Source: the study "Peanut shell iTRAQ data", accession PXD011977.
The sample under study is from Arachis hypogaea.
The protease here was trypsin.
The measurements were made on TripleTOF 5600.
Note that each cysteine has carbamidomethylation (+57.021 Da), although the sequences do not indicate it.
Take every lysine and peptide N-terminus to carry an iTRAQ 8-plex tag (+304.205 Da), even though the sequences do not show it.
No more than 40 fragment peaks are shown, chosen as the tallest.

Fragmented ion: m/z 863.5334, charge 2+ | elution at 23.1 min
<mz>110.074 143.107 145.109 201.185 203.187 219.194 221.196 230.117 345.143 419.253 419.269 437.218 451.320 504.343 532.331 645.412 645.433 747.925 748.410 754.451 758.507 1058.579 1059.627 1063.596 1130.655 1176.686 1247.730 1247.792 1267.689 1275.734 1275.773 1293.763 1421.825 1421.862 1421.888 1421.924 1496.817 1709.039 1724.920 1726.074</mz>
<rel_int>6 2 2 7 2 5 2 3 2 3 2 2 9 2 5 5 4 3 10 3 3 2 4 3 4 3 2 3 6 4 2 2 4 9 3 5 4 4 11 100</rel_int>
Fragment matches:
* 451.320 = y_1
* 1176.686 = b_7
* 1275.773 = b_8
* 1726.074 = prec
Sequence: RIEFVNLVK (0.55)